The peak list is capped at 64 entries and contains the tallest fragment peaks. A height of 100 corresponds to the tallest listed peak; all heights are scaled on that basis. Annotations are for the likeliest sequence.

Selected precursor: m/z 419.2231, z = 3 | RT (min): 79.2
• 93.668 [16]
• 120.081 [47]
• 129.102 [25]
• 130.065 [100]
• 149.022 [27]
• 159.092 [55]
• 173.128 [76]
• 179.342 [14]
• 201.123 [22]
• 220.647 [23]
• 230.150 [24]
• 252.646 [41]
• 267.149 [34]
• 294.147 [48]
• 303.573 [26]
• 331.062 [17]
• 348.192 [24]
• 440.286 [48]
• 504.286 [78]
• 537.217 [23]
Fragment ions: 294.147 [y2], 504.286 [y4], 252.646 [y4^2], 201.123 [b2], 348.192 [b3], 129.102 [y1-H2O], 230.150 [y2-CH4SO], 440.286 [y4-CH4SO], 220.647 [y4-CH4SO^2], 173.128 [a2], 120.081 [immonium F], 159.092 [immonium W]
Suggested sequence: TVFFWAPIM(+15.99)K
Estimated confidence: highly likely, 90%
Monoisotopic mass: 1254.6471 Da
Precursor error: +0.3 ppm
Cleavages seen: 4 of 9
From protein: Mitochondrial pyruvate carrier (MPC2, E1BD64)
Taxon: Bos taurus
Residues the ladder does not order: T1-V2, F4-A6, P7-I8, M9-K10

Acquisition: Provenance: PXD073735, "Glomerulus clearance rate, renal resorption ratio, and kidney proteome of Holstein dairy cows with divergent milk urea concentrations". The sample was prepared from Bos taurus. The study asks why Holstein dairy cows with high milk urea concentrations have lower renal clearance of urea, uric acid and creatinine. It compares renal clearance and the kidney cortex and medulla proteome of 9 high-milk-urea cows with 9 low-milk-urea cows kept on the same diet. Experimental condition: strain: German Holstein; material: kidney cortex and medulla; medium: total mixed ration, 15% crude protein. The peptides result from digestion with trypsin. Which instrument? Q Exactive HF.